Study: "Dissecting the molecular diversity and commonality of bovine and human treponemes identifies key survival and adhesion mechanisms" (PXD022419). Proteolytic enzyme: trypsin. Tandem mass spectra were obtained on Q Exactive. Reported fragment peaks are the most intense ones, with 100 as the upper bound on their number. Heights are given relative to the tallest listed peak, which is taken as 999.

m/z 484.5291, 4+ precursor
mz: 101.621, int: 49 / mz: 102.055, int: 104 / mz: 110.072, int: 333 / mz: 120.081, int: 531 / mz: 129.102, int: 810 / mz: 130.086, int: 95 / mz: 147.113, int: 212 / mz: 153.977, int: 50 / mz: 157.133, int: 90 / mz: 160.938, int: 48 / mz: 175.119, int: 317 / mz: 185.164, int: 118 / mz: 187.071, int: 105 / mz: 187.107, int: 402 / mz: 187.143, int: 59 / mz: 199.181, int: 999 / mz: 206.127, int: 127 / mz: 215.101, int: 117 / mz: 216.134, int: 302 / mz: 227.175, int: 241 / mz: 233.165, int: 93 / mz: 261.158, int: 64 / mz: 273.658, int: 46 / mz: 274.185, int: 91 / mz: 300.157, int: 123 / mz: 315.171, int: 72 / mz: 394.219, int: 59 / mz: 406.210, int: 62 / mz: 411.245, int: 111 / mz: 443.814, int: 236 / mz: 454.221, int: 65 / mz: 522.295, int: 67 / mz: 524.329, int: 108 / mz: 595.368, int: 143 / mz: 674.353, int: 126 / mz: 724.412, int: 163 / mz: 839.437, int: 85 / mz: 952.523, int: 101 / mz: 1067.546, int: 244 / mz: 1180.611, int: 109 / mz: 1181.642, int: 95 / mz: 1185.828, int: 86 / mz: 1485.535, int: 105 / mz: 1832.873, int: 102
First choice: IIVDVSKLDLN(+0.98)EALHVR (confidence 99%)
PTMs: deamidation on N11 | Elemental formula: C86H147N23O27 | Calculated mass: 1934.0837 Da | Error: +1.9 ppm | Matched intensity: 53% | Backbone bonds with an ion: 11 of 16 | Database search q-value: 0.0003 | Precursor neutral mass: 1934.087 Da | Order not fixed by the main ion series: V3-K7
Interpreted peaks:
y1 175.119
y2 274.185
y3 411.245
y3^2+ 206.127
y4 524.329
y5 595.368
y6 724.412
y7 839.437
y8 952.523
y9 1067.546
y10^3+ 394.219
b2 227.175
a2 199.181
internal VS 187.107
internal VD 215.101
internal SK 216.134
immonium E 102.055
immonium H 110.072